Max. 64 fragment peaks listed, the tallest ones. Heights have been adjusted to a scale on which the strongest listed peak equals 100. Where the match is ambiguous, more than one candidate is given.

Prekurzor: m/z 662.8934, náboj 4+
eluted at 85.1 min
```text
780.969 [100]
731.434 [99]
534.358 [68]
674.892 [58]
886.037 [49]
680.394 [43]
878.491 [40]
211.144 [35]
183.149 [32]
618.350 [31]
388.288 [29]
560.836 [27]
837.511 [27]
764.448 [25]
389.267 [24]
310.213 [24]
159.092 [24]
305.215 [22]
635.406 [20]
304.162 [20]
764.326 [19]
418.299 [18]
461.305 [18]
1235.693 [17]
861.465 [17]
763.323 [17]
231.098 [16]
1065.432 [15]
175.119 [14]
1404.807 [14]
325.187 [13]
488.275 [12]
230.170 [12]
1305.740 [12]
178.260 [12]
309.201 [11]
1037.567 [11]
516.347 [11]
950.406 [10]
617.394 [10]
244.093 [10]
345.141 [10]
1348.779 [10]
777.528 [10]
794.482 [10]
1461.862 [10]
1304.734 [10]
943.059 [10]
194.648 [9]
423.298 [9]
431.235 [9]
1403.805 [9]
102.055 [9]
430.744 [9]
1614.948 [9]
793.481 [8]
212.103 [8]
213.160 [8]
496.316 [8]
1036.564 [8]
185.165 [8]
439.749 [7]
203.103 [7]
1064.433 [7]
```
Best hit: TK(+304.21)TENPLVLIDEVDK(+304.21)IGR
Conf.: almost certain
Modified residues: a TMTpro tag on K2 and a TMTpro tag on K15
Formula: C105[13C]14H204N26[15N]4O36
Calculated monoisotopic mass: 2647.5406 Da
Precursor mass error: +1.5 ppm
Protein: Lon protease homolog, mitochondrial (Lonp1, Q8CGK3)
Location: 569-586
Protein's organism: Mus musculus
Neutral mass: 2647.544 Da
Residues whose order the peaks leave open: T1-K2, V13-D14, K15-G17
Explained peaks: 780.97 = y11^2 | 731.43 = y10^2 | 534.36 = b2 | 674.89 = y9^2 | 886.04 = y13^2 | 878.49 = b5 | 211.14 = internal PL | 183.15 = internal PL-CO | 618.35 = y8^2 | 560.84 = y7^2 | 837.51 = y12^2 | 764.45 = b4 | 389.27 = y4^2 | 310.21 = internal PLV | 305.22 = intact tag | 635.41 = b3 | 1235.69 = y8 | 861.47 = b5-NH3 | 231.10 = internal TE | 175.12 = y1 | 325.19 = internal NPL | 488.28 = b6^2 | 309.20 = b3-H2O^2 | 516.35 = b2-H2O | 617.39 = b3-H2O | 244.09 = internal EN | 345.14 = internal TEN | 1348.78 = y9 | 777.53 = y4 | 1461.86 = y10 | 943.06 = y14^2 | 423.30 = internal PLVL | 431.24 = b5-NH3^2 | 102.06 = Imm-E | 430.74 = b5-H2O^2 | 212.10 = internal NP | 213.16 = internal LV | 496.32 = y6^2 | 185.17 = internal LV-CO | 439.75 = b5^2 | 203.10 = internal TE-CO

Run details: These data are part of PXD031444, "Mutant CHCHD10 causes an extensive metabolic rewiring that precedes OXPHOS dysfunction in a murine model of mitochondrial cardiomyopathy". The sample analysed here came from Mus musculus. Sample details: material: heart. Proteins were digested with trypsin. Instrument = Orbitrap Fusion Lumos; fragmentation = HCD.